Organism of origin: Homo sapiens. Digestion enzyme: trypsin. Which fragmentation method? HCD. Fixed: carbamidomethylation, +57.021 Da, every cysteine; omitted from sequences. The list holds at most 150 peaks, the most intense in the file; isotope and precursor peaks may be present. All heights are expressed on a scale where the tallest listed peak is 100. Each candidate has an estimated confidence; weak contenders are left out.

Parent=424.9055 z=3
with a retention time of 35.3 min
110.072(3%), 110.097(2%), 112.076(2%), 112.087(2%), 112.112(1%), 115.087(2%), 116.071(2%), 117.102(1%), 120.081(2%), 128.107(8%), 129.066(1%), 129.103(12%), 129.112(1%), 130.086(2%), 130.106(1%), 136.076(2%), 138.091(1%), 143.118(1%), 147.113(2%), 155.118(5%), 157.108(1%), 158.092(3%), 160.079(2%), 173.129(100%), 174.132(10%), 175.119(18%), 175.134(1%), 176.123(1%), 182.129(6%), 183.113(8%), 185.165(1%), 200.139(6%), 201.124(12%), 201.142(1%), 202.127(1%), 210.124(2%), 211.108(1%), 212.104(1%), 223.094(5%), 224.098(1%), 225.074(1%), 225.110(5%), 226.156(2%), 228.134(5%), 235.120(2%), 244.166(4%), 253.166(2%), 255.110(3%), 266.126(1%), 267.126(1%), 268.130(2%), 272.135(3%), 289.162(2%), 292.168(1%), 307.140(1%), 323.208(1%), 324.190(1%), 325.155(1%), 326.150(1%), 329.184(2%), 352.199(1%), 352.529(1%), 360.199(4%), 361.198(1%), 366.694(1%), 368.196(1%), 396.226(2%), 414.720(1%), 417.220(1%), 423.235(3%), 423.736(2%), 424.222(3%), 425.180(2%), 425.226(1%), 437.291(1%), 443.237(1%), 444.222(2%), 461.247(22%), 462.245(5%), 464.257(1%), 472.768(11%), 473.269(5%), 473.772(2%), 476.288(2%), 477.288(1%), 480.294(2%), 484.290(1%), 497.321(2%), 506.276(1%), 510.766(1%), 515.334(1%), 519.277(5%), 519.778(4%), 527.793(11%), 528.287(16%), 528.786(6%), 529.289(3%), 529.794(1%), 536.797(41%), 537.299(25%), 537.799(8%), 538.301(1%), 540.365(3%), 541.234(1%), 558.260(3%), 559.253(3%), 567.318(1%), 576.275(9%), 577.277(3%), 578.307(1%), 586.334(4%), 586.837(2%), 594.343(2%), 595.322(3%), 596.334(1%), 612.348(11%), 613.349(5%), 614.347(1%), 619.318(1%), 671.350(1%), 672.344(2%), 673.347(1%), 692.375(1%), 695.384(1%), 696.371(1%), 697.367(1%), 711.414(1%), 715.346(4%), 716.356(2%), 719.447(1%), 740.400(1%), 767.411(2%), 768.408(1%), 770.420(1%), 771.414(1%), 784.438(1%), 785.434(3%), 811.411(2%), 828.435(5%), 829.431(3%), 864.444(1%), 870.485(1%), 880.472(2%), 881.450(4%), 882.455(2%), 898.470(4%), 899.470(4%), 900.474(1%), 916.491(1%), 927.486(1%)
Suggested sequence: TVQVLRDTANR
Estimated probability: 0.99
Chemical formula: C52H93N19O18
Theoretical neutral mass: 1271.6946 Da
Error: +0.1 ppm
Intensity explained: 67%
Precursor neutral mass: 1271.695 Da
Order taken from the database: none
Peak assignments:
ion	m/z
y(1)	175.119
y(2)	289.162
y(3)	360.199
y(4)	461.247
y(5)	576.275
y(6)(2+)	366.694
y(7)(2+)	423.235
y(8)(2+)	472.768
y(9)(2+)	536.797
y(10)(2+)	586.334
b(2)	201.124
b(3)	329.184
y(1)-H2O	157.108
y(1)-NH3	158.092
y(2)-NH3	272.135
y(4)-H2O	443.237
y(4)-NH3	444.222
y(5)-H2O	558.260
y(5)-NH3	559.253
y(6)-NH3	715.346
y(7)-NH3	828.435
y(7)-NH3(2+)	414.720
y(8)-NH3(2+)	464.257
y(9)-H2O(2+)	527.793
y(9)-NH3(2+)	528.287
b(2)-H2O	183.113
a(2)	173.129
internal VQ-CO	200.139
internal VQ	228.134
internal VLRD	484.290
internal QVLR	497.321
immonium R-NH3	112.087
a(2)+i	174.132
a(2)+2i	175.134
y(1)+i	176.123
internal VQ-CO+i	201.142
b(2)+i	202.127
y(7)(2+)+i	423.736
y(8)(2+)+i	473.269
y(8)(2+)+2i	473.772
y(9)-NH3(2+)+i	528.786
y(9)-NH3(2+)+2i	529.289
y(9)-NH3(2+)+3i	529.794
y(9)(2+)+i	537.299
y(9)(2+)+2i	537.799
y(9)(2+)+3i	538.301
y(5)+i	577.277
y(10)(2+)+i	586.837
y(6)-NH3+i	716.356
y(7)-NH3+i	829.431